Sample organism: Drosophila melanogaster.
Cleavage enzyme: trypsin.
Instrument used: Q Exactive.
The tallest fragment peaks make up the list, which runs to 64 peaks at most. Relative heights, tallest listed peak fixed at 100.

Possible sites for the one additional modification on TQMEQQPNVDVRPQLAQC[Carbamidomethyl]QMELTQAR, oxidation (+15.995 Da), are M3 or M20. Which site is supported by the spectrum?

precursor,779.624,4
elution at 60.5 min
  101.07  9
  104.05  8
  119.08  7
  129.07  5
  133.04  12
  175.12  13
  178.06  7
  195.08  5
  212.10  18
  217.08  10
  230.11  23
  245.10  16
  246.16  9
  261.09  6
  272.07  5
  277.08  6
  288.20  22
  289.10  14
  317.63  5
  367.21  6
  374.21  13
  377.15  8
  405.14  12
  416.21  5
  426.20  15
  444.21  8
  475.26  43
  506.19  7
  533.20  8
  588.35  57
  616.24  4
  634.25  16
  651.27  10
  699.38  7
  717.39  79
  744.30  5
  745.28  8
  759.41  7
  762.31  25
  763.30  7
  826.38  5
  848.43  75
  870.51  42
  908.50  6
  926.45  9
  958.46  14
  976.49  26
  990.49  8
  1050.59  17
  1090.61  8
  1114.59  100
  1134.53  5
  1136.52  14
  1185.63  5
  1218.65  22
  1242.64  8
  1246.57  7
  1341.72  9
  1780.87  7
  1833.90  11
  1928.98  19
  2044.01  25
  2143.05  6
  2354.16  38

It is M3, and not M20, that fits y7 at 848.43, y8 at 976.49 and y20 at 2354.16. With the modification at M3, the peptide reads TQM[Oxidation]EQQPNVDVRPQLAQC[Carbamidomethyl]QMELTQAR.

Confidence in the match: firm, 99%
Ion assignments:
- 717.39: y6
- 848.43: y7
- 588.35: y5
- 475.26: y4
- 2354.16: y20
- 976.49: y8
- 2044.01: y17
- 762.31: b6
- 230.11: b2
- 1928.98: y16
- 212.10: b2-18
- 634.25: b5
- 426.20: PNVD internal
- 1136.52: y9
- 289.10: QC[Carbamidomethyl] internal
- 374.21: y3
- 175.12: y1
- 133.04: imm(C(cam))
- 405.14: QM[Oxidation]E internal
- 1833.90: b16-18
- 926.45: b16(2+)
- 246.16: y2
- 377.15: b3
- 533.20: QM[Oxidation]EQ internal
- 745.28: b6-17
- 990.49: b17(2+)
- 104.05: imm(M)
- 1246.57: y10-18
- 1780.87: b15
- 699.38: y6-18
- 506.19: b4
- 277.08: M[Oxidation]E internal
- 261.09: ME internal
- 744.30: b6-18
- 1134.53: b19(2+)
- 616.24: b5-18
Likely also present: SEVGAPM[Oxidation]PGTVIDIR (2+), giving b2 217.08, y2 288.20, b5 444.21, y8 870.51, y10 1114.59, y11 1185.63, y13 1341.72